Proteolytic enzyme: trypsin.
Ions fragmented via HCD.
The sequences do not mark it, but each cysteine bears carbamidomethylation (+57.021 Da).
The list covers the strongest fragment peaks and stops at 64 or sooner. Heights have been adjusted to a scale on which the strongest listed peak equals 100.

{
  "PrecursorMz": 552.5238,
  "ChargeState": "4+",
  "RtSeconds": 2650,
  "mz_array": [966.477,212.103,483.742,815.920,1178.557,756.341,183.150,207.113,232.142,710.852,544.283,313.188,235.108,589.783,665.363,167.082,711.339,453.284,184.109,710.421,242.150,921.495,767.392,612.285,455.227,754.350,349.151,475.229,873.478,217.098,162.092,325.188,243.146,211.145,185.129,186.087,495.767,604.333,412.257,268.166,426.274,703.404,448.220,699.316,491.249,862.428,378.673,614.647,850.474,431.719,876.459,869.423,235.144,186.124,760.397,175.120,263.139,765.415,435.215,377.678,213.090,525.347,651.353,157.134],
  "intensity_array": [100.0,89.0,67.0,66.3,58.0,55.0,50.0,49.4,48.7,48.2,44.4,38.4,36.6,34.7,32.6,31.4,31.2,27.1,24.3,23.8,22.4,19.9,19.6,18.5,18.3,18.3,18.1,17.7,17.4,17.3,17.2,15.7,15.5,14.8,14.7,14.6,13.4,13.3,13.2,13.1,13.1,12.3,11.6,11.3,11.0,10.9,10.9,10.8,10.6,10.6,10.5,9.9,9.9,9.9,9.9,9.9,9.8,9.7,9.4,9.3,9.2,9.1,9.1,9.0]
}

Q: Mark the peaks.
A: y1 +R (175.120); y2 +G (232.142); y4 +QD (475.229); y5 +H (612.285); y6 +S (699.316); y7 +G (756.341); y7 2+ (378.673); y8 +L (869.423); y8 2+ (435.215); y9 +P (966.477); y9 2+ (483.742); y11 +PD (1178.557); y11 2+ (589.783); y13 3+ +GK (455.227); y14 2+ +G (710.852); y15 2+ +I (767.392); y16 2+ +P (815.920); y16 3+ (544.283); y18 3+ +PN (614.647); b2 +FS (235.108); b2-H2O (217.098); a2 (207.113); int(PI-CO) (183.150); int(PN-CO) (184.109); int(GK) (186.124); int(PI) (211.145); int(PN) (212.103); int(GGK) (243.146); int(PIG) (268.166); int(NPI) (325.188); int(PIGGK) (453.284)

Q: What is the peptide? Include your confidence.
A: FSMPNPIGGKPDPLGSHQDGR
Estimated confidence: near certain

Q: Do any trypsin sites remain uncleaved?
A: None present.

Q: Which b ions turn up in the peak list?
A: b2.